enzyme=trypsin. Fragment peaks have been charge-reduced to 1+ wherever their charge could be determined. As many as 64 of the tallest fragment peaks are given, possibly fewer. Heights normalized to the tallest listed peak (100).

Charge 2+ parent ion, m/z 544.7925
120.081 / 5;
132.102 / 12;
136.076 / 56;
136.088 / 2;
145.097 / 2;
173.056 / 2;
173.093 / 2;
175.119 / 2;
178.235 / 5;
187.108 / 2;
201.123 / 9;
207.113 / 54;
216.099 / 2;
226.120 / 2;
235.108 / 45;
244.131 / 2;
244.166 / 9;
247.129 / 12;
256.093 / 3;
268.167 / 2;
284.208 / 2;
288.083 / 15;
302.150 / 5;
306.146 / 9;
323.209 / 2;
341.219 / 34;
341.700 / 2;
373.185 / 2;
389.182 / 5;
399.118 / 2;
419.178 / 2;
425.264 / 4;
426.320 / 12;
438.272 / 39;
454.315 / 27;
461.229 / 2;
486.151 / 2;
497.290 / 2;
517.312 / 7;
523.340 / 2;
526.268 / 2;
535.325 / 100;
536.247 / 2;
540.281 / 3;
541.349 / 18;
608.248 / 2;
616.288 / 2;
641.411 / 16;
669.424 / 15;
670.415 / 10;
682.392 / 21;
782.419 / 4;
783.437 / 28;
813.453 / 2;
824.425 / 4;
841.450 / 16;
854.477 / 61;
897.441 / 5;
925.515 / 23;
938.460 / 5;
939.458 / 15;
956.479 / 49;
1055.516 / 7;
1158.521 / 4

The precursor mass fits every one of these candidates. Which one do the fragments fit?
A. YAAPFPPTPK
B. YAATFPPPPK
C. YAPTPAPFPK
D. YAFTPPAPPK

YAATFPPPPK, candidate B.

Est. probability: 0.99
Matched peaks:
244.166	y2
341.219	y3
438.272	y4
535.325	y5
268.167	y5++
682.392	y6
341.700	y6++
783.437	y7
854.477	y8
925.515	y9
235.108	b2
306.146	b3
323.209	y3-H2O
389.182	b4-H2O
536.247	b5-H2O
207.113	a2
145.097	internal-AT-CO
173.093	internal-AT
226.120	internal-AAT-H2O
244.131	internal-AAT
120.081	Imm-F
136.076	Imm-Y